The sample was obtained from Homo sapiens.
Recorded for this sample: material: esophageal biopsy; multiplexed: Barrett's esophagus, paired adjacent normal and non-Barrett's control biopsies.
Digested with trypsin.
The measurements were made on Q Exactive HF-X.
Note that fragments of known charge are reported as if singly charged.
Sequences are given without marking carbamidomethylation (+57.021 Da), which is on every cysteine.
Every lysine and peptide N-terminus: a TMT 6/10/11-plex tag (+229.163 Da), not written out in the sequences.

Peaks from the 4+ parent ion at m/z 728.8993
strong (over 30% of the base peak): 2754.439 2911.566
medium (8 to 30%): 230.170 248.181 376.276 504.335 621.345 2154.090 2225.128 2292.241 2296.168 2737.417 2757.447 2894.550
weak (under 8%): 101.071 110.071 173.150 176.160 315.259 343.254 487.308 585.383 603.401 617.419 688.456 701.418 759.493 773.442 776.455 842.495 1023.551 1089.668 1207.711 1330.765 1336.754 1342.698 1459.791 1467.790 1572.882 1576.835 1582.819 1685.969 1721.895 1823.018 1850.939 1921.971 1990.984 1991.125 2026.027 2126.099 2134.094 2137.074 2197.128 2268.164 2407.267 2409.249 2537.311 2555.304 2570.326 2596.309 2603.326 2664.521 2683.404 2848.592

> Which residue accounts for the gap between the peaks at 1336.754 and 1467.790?
The residue mass of methionine (M) is 131.040, which matches the gap of 131.036.

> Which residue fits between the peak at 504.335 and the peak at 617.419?
Gap of 113.084 observed, consistent with residue mass 113.084 for leucine or isoleucine (L/I).

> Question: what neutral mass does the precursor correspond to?
2911.568 Da, the result of (m/z minus 1.00728) times 4.

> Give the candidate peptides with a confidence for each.
IYDTQKEMDREASQAALQK
Confidence: high, 99%
Other contenders: nothing close

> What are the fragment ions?
101.07: immonium Q | 230.17: whole tag | 315.26: a1 | 343.25: b1 | 376.28: y1 | 487.31: y2-NH3 | 504.34: y2 | 617.42: y3 | 621.35: b3 | 688.46: y4 | 759.49: y5 | 1023.55: y14-NH3^2+ | 1207.71: b6 | 1330.77: y10 | 1336.75: b7 | 1467.79: b8 | 1576.84: y12 | 1582.82: b9 | 1721.90: b10-NH3 | 1850.94: b11-NH3 | 1921.97: b12-NH3 | 2026.03: b13 | 2126.10: a14 | 2137.07: b14-NH3 | 2154.09: b14 | 2197.13: a15 | 2225.13: b15 | 2268.16: a16 | 2292.24: y16 | 2296.17: b16 | 2407.27: y17 | 2409.25: b17 | 2537.31: b18 | 2570.33: y18

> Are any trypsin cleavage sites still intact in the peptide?
The number of missed sites is 2: after K6 and R10.